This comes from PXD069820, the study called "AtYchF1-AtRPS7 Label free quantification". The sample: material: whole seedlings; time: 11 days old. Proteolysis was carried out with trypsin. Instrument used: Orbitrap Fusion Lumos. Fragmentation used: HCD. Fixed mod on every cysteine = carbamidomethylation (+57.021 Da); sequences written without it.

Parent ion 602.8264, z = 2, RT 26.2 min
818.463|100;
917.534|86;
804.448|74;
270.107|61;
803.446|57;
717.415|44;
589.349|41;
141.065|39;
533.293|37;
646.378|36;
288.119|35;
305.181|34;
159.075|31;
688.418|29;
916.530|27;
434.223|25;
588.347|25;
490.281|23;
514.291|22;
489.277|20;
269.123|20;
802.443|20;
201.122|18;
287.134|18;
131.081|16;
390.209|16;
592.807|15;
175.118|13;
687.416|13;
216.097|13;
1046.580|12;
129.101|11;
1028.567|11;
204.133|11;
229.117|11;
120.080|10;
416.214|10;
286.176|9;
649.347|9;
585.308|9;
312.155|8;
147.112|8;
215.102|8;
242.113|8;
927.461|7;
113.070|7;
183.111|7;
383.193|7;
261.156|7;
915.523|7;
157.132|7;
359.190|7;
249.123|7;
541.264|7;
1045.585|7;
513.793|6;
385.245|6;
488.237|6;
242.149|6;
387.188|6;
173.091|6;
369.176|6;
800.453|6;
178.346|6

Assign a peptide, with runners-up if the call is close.
1. GTEVTAIVETGK, 99%

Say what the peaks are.
y1 at 147.11, y2 at 204.13, y3 at 305.18, y4 at 434.22, y5 at 533.29, y6 at 646.38, y7 at 717.42, y8 at 818.46, y9 at 917.53, y10 at 1046.58, b2 at 159.08, b3 at 288.12, b4 at 387.19, b5 at 488.24, y1-H2O at 129.10, y4-H2O at 416.21, y8-H2O at 800.45, y10-H2O at 1028.57, b2-H2O at 141.07, b3-H2O at 270.11, b4-H2O at 369.18, b6-H2O at 541.26, a2 at 131.08, a4 at 359.19, internal TA at 173.09, internal VT-H2O at 183.11, internal VT at 201.12, internal EV at 229.12, internal TAI at 286.18, internal VTAI at 385.25

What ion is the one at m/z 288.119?
m/z 288.119 is assigned as b3, that is, the first 3 residues (GTE), charge 1+.

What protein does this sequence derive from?
(thale cress) hypothetical protein (AT9943_LOCUS759, A0A5S9TFP6), residues 78 to 89; it is shared, with other genes numbering 1.